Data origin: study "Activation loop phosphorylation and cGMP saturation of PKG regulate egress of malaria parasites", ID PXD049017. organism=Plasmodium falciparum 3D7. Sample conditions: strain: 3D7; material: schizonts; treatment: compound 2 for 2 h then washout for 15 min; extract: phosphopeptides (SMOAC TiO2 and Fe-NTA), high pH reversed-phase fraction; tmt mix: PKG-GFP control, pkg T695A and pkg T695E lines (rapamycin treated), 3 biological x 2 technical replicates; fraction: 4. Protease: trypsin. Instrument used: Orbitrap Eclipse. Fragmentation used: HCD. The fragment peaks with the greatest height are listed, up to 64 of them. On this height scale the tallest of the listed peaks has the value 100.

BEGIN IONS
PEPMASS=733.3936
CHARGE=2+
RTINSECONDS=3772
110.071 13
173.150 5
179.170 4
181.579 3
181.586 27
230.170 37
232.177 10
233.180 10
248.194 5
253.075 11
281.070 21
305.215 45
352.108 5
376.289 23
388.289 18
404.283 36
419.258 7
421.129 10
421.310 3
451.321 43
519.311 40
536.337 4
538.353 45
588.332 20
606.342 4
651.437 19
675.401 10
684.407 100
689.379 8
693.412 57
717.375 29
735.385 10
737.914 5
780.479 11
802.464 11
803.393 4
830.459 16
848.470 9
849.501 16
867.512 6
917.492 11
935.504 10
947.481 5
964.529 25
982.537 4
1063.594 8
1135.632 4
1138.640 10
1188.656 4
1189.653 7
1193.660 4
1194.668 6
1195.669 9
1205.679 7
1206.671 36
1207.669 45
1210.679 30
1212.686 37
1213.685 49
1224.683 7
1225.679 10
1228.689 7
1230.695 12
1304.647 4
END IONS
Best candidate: (+304.21)-VDS(+79.97)EISK(+304.21) [very high]
Calculated mass: 1464.7722 Da; Intensity explained: 43%; Backbone bonds with an ion: 6 of 6; Taxon: Plasmodium falciparum; Precursor neutral mass: 1464.773 Da; Residues whose order the peaks leave open: none
Fragment assignments: 451.321 = y(1) +K(+304.21) | 538.353 = y(2) +S | 651.437 = y(3) +I | 780.479 = y(4) +E | 947.481 = y(5) +S(+79.97) | 404.283 = b(1) +(+304.21)-V | 519.311 = b(2) +D | 849.501 = y(5)-H3PO4 | 964.529 = y(6)-H3PO4 | 588.332 = b(3)-H3PO4 | 717.375 = b(4)-H3PO4 | 830.459 = b(5)-H3PO4 | 917.492 = b(6)-H3PO4 | 376.289 = a(1) | 684.407 = p-H3PO4++ | 305.215 = cleaved tag